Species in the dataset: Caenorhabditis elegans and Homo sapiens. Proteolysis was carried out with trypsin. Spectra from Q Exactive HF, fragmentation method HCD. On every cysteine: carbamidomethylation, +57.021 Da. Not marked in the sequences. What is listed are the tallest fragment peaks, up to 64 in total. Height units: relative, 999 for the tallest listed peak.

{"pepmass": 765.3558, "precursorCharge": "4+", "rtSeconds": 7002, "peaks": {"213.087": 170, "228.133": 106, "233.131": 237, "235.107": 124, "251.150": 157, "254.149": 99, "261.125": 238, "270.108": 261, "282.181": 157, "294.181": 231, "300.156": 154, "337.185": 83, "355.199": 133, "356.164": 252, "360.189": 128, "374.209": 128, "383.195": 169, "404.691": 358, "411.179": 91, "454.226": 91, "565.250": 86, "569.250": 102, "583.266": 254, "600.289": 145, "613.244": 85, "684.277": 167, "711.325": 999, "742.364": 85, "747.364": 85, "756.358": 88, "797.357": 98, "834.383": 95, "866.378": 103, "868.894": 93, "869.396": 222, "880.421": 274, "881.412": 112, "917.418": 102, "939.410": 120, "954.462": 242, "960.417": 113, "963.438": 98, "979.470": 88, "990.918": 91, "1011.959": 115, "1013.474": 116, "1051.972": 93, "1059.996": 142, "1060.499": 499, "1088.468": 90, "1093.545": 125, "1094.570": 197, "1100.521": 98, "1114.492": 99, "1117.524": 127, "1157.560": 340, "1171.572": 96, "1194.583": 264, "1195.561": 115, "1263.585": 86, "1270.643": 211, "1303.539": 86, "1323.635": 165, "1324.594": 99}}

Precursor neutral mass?
3057.394 Da. Working: subtract the proton mass 1.00728 from the m/z, then multiply by 4.

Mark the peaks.
294.18: y2
383.20: y6++
880.42: y7
979.47: y8
1194.58: y11
1323.64: y12
869.40: y16++
954.46: y18++
1011.96: y19++
1060.50: y20++
1324.59: y25++
251.15: b2
411.18: b3
583.27: b5
711.33: b6
356.16: b6++
404.69: b7++
939.41: b8
747.36: y6-H2O
917.42: y17-NH3++
1051.97: y20-NH3++
565.25: b5-H2O
213.09: PD internal
270.11: PDG internal
300.16: LAD internal
454.23: PDGLA internal

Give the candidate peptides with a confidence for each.
LHCTAQPMPDGLADDIEGGTVN(deam)ARDEFK
Confidence in the match: 95%
Runners-up: n/a

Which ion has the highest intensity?
m/z 711.325 is labelled b6, which refers to the first 6 residues (LHCTAQ), charge 1+.

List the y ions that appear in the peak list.
y2, y6, y7, y8, y11, y12, y16, y18, y19, y20 and y25.

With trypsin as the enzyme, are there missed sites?
1 found, after R24.

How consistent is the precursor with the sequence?
The m/z calculates to 765.3525, so the error is +4.3 ppm.